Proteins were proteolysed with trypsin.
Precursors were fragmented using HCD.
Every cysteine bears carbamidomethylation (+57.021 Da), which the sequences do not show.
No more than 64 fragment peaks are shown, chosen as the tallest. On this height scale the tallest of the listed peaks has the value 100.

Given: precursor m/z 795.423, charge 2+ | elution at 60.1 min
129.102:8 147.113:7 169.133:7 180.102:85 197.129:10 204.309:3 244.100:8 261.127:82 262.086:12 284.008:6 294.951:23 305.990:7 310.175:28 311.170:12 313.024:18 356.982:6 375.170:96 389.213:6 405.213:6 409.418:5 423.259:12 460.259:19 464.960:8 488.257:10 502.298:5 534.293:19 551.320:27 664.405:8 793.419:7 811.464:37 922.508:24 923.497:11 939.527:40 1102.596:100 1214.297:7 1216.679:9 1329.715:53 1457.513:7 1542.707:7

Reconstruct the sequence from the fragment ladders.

Precursor m/z 795.423, charge 2+, neutral mass 1588.831 Da.

y ladder as read from the C-terminus, with water plus a proton (19.018) as the base:
y1 147.113: +128.095 = K
y2 310.175: +163.062 = Y
y3 423.259: +113.084 = L/I
y4 551.320: +128.061 = Q
y5 664.405: +113.085 = L/I
y6 811.464: +147.059 = F
y7 939.527: +128.063 = Q
y8 1102.596: +163.069 = Y
y10 1329.715: +227.119 = possibly A + R, or L/I + N, or Q + V
MH+ minus the last y ion: 260.12 = possibly L/I + M(+15.99), or P + Y

b series, N-terminal end first, starting from the mass of a proton (1.007):
b2 261.127: +260.120 = possibly L/I + M(+15.99), or P + Y
b3 375.170: +114.043 = N
b4 488.257: +113.087 = L/I

That gives [gap 260.120]NLYQFLQLYK; these steps do not settle the rest. Read L as L or I.

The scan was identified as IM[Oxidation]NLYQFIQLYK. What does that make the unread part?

260.120: IM[Oxidation], 260.119 by calculation
The peptide's calculated mass is 1588.832 Da.

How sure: 0.99
Fragment assignments: 129.10 = y1-H2O, 147.11 = y1, 197.13 = b2-CH4SO, 261.13 = b2, 262.09 = M[Oxidation]N internal, 310.18 = y2, 311.17 = b3-CH4SO, 375.17 = b3, 405.21 = LYQ internal, 423.26 = y3, 460.26 = a4, 488.26 = b4, 534.29 = y4-NH3, 551.32 = y4, 664.41 = y5, 811.46 = y6, 922.51 = y7-NH3, 939.53 = y7, 1102.60 = y8, 1216.68 = b10-CH4SO, 1329.72 = y10